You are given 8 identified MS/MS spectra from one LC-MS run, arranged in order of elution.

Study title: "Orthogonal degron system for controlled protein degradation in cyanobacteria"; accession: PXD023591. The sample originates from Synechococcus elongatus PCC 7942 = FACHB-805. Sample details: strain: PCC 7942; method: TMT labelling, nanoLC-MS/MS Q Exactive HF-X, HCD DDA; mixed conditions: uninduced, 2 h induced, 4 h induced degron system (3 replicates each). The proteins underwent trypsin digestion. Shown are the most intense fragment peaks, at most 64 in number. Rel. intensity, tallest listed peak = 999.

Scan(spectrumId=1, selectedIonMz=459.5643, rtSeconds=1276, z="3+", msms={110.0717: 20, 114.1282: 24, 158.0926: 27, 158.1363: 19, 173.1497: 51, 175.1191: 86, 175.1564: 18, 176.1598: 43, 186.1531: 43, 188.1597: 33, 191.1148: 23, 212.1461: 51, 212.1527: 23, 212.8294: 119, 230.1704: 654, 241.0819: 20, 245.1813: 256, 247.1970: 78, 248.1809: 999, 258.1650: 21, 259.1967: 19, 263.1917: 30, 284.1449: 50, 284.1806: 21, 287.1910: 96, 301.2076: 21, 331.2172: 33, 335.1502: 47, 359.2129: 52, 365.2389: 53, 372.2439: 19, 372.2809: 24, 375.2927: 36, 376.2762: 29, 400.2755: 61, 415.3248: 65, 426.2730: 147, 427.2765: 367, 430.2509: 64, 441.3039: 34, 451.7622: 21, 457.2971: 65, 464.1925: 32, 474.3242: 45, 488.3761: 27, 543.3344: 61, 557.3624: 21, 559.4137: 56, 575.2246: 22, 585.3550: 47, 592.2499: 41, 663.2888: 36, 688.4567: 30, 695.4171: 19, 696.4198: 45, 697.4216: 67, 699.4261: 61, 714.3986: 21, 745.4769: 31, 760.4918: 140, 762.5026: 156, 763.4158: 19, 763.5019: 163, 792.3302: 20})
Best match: [TMT6plex]-GLGQEAQEC[Carbamidomethyl]R
Probability correct: 90%
Alternatives: n/a
Elemental formula: C52[13C]4H94N17[15N]O20S; Calculated mass: 1375.6717 Da; Explained intensity: 26%; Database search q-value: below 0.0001; From protein: Phycobiliprotein ApcE (apcE, P28035)
Annotation:
158.0926	y1-17
175.1191	y1
230.1704	intact tag
259.1967	a1
287.1910	b1
335.1502	y2
372.2809	a2
400.2755	b2
457.2971	b3
464.1925	y3
557.3624	a4
575.2246	y4-17
585.3550	b4
592.2499	y4
663.2888	y5
714.3986	b5
792.3302	y6

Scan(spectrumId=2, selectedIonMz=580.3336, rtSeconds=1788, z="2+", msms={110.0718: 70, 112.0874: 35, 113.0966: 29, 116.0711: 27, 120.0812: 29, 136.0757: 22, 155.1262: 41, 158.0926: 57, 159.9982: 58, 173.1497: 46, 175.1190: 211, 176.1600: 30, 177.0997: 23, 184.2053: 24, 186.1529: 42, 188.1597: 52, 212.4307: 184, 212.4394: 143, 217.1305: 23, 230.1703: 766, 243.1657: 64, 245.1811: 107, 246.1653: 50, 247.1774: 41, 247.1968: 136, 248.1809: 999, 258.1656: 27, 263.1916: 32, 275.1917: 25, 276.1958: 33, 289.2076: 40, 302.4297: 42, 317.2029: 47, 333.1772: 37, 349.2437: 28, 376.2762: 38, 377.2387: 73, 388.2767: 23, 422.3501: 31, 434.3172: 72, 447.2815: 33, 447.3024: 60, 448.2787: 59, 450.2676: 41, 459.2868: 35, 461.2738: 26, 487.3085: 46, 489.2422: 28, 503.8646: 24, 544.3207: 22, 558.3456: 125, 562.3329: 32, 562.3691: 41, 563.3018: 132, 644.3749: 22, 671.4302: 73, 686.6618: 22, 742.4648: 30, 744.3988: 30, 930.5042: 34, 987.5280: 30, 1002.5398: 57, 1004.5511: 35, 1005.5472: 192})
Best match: [TMT6plex]-SVAAIAQDR
Probability correct: 90%
Alternatives: n/a
Elemental formula: C46[13C]4H87N14[15N]O16; Calculated mass: 1158.6560 Da; Explained intensity: 30%; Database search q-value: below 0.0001
Annotation:
112.0874	immonium R-17
158.0926	y1-17
175.1190	y1
230.1703	intact tag
289.2076	a1
317.2029	b1
388.2767	a2
487.3085	b3
489.2422	y4
558.3456	b4
671.4302	b5
742.4648	b6
744.3988	y7

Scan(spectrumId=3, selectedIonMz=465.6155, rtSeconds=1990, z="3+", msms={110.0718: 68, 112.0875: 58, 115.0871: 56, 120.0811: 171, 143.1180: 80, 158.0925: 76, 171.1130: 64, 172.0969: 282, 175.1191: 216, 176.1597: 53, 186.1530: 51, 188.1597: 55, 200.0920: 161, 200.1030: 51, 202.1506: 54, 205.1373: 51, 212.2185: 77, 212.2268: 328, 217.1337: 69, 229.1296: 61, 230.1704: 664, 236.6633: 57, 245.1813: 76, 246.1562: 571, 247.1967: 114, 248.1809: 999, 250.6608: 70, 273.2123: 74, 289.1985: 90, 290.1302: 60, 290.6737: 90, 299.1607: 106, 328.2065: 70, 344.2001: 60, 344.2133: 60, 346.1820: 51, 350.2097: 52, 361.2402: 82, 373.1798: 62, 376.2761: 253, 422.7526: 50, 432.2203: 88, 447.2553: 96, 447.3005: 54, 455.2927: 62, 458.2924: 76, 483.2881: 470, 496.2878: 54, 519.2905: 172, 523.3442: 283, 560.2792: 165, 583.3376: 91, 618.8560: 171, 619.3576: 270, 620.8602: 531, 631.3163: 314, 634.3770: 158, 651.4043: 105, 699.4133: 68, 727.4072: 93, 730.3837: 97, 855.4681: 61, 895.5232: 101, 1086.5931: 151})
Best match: [TMT6plex]-NRPFQFK[TMT6plex]
Probability correct: 99%
Alternatives: n/a
Elemental formula: C60[13C]8H105N15[15N]2O14; Calculated mass: 1393.8236 Da; Explained intensity: 28%; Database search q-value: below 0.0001; From protein: Peptidyl-prolyl cis-trans isomerase (Synpcc7942_2354, Q31KN5)
Annotation:
112.0875	immonium R-17
120.0811	immonium F
230.1704	intact tag
250.6608	b2^2+
290.6737	b3-17^2+
344.2133	b1
376.2761	y1
483.2881	b2-17
523.3442	y2
634.3770	y3-17
651.4043	y3
727.4072	b4-17
855.4681	b5-17
895.5232	y5

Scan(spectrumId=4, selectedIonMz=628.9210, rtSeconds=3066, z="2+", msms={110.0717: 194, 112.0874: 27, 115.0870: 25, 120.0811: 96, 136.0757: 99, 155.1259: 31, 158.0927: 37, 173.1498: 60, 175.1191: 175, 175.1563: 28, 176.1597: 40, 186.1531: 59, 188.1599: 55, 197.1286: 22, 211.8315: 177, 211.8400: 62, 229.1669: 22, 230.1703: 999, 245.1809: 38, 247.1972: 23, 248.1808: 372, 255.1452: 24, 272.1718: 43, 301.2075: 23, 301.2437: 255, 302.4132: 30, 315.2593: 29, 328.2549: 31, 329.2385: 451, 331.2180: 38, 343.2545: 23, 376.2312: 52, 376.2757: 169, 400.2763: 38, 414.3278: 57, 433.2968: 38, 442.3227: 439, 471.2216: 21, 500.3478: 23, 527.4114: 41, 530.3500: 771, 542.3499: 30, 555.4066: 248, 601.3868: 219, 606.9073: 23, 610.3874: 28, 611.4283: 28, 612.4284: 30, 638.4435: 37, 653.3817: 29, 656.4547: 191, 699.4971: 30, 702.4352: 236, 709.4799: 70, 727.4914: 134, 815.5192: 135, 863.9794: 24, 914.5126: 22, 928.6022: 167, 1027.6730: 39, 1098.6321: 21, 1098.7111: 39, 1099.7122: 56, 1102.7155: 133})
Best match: [TMT6plex]-VLITAPGK[TMT6plex]
Probability correct: 99%
Alternatives: n/a
Elemental formula: C53[13C]8H107N11[15N]2O14; Calculated mass: 1255.8270 Da; Explained intensity: 65%; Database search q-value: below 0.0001; From protein: Glyceraldehyde-3-phosphate dehydrogenase (gap2, Q9R6W2)
Annotation:
230.1703	intact tag
301.2437	a1
329.2385	b1
376.2757	y1
414.3278	a2
433.2968	y2
442.3227	b2
527.4114	a3
530.3500	y3
555.4066	b3
601.3868	y4
638.4435	b4-18
656.4547	b4
699.4971	a5
702.4352	y5
709.4799	b5-18
727.4914	b5
815.5192	y6
928.6022	y7

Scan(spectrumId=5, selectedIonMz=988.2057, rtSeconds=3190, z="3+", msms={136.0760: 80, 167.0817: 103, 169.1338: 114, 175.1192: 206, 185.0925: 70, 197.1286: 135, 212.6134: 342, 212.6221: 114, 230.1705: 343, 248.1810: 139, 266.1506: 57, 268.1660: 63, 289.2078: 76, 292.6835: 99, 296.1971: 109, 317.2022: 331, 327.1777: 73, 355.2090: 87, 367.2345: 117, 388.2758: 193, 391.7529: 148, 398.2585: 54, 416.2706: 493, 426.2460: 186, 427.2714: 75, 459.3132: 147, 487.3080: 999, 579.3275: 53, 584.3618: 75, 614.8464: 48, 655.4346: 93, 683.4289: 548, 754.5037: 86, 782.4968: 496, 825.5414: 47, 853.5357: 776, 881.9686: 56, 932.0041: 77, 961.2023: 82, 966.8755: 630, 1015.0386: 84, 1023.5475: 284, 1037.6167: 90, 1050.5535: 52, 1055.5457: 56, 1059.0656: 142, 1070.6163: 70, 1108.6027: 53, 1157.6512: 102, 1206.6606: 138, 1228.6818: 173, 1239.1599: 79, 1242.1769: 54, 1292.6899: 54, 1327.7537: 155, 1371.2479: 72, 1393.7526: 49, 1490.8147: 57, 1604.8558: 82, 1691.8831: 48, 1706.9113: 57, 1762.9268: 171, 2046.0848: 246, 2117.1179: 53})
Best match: [TMT6plex]-SVAPVVAPSVGTNYVASTK[TMT6plex]GEAPM[Oxidation]R
Probability correct: 90%
Alternatives: n/a
Elemental formula: C124[13C]8H218N32[15N]2O40S; Calculated mass: 2961.5999 Da; Explained intensity: 79%; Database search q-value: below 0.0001; From protein: Phycobilisome rod linker polypeptide (Synpcc7942_1050, Q31PD9)
Annotation:
136.0760	immonium Y
167.0817	internal PS-18
169.1338	internal PV-28
175.1192	y1
185.0925	internal PS
197.1286	internal PV
230.1705	intact tag
268.1660	internal VAP
289.2078	a1
296.1971	internal PVV
317.2022	b1
355.2090	y3-64
367.2345	internal VAPV
388.2758	a2
398.2585	b2-18
416.2706	b2
426.2460	y4-64
459.3132	a3
487.3080	b3
584.3618	b4
655.4346	a5
683.4289	b5
754.5037	a6
782.4968	b6
825.5414	a7
853.5357	b7
966.8755	prec-64^3+
1023.5475	y18-64^2+
1037.6167	b9
1055.5457	y18^2+
1070.6163	y8-64
1157.6512	y9-64
1228.6818	b21-17^2+
1292.6899	y10
1327.7537	y11-64
1490.8147	y12-64
1604.8558	y13-64
1762.9268	y15-64
2046.0848	y18-64
2117.1179	y19-64

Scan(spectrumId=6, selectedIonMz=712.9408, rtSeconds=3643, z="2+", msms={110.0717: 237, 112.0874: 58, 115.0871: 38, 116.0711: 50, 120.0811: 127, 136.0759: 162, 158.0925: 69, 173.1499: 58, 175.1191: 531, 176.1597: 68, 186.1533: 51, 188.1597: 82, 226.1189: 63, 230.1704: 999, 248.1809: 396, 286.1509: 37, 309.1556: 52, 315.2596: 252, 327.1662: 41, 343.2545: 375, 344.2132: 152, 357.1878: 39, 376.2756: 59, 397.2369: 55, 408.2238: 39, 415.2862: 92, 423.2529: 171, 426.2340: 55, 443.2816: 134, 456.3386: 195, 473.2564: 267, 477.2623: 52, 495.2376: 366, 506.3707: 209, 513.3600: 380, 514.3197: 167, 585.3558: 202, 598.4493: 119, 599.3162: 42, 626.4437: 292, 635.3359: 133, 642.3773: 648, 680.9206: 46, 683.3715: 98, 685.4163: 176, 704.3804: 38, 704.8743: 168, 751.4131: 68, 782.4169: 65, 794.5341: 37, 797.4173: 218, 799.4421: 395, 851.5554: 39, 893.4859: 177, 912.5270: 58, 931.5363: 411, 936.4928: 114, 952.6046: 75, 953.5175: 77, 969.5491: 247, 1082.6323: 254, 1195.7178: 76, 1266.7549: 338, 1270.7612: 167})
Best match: [TMT6plex]-LLGLPAGTVAQR
Probability correct: 99%
Alternatives: n/a
Elemental formula: C61[13C]4H114N17[15N]O17; Calculated mass: 1423.8714 Da; Explained intensity: 43%; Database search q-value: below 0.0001
Annotation:
112.0874	immonium R-17
158.0925	y1-17
175.1191	y1
226.1189	internal PAG
230.1704	intact tag
286.1509	y2-17
315.2596	a1
327.1662	internal PAGT
343.2545	b1
357.1878	y3-17
426.2340	internal PAGTV
456.3386	b2
513.3600	b3
598.4493	a4
626.4437	b4
782.4169	y8-17
794.5341	b6
799.4421	y8
851.5554	b7
912.5270	y9
952.6046	b8
969.5491	y10
1082.6323	y11

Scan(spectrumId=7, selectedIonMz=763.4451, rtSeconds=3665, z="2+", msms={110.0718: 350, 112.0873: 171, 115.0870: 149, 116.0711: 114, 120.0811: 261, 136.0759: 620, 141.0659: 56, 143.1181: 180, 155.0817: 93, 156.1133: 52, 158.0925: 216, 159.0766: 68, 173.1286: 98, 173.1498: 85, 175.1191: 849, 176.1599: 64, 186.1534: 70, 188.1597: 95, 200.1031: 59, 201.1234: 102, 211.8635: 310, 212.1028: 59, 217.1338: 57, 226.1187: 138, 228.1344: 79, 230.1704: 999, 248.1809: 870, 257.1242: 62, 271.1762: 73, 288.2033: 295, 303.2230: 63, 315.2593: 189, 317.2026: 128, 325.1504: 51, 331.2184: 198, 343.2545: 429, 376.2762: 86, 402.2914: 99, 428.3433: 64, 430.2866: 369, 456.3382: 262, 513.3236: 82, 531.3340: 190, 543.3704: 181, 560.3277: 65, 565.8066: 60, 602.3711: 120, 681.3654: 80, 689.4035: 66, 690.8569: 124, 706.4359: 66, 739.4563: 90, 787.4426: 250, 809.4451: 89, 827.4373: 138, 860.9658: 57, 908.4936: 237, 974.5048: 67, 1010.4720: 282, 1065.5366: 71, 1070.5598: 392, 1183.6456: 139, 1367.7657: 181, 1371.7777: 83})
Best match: [TMT6plex]-LLPADQNLSGLR
Probability correct: 90%
Alternatives: n/a
Elemental formula: C64[13C]4H117N18[15N]O20; Calculated mass: 1524.8827 Da; Explained intensity: 38%; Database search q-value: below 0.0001; From protein: Extracellular solute-binding protein, family 3 (Synpcc7942_0076, Q31S61)
Annotation:
112.0873	immonium R-17
158.0925	y1-17
175.1191	y1
230.1704	intact tag
271.1762	y2-17
288.2033	y2
315.2593	a1
343.2545	b1
428.3433	a2
456.3382	b2
739.4563	b5
787.4426	y7
1070.5598	y10
1183.6456	y11

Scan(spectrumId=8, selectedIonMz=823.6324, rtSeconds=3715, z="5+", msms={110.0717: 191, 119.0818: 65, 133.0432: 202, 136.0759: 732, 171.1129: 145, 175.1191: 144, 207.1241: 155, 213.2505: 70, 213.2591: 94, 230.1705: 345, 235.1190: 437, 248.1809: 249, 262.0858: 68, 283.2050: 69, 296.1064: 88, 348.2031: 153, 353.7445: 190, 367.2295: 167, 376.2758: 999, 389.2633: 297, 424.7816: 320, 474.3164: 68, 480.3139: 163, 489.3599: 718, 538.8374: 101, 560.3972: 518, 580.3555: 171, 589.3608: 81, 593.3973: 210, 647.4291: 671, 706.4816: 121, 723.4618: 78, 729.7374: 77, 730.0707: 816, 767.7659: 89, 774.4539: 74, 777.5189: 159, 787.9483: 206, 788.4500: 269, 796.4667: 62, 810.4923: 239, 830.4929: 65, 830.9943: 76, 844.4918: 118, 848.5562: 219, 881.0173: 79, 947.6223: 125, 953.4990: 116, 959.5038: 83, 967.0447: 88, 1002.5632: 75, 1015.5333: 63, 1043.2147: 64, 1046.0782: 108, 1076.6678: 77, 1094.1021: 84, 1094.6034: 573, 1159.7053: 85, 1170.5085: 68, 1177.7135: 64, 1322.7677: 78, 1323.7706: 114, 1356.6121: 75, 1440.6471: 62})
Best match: [TMT6plex]-HLILAAVETYPHIPIAMHQDHGNSPATC[Carbamidomethyl]YSAIK[TMT6plex]
Probability correct: 99%
Alternatives: n/a
Elemental formula: C179[13C]8H291N47[15N]2O51S2; Calculated mass: 4113.1334 Da; Explained intensity: 72%; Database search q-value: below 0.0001; From protein: Fructose-1,6-bisphosphate aldolase (cbbA, Q8VW88)
Annotation:
110.0717	immonium H
133.0432	immonium C(cam)
136.0759	immonium Y
171.1129	internal AV
207.1241	internal PH-28
230.1705	intact tag
235.1190	internal PH
262.0858	internal TC[Carbamidomethyl]
348.2031	internal PHI
353.7445	b4^2+
367.2295	b1
376.2758	y1
389.2633	b5^2+
424.7816	b6^2+
474.3164	b7^2+
480.3139	b2
489.3599	y2
538.8374	b8^2+
560.3972	y3
580.3555	b9-18^2+
589.3608	b9^2+
593.3973	b3
647.4291	y4
706.4816	b4
777.5189	b5
787.9483	b12^2+
788.4500	b12^2+ 13C
810.4923	y5
844.4918	b13^2+
848.5562	b6
947.6223	b7
953.4990	y6-17
1076.6678	b8
1159.7053	b9-18
1177.7135	b9
1322.7677	b10-18
1323.7706	b10-18 13C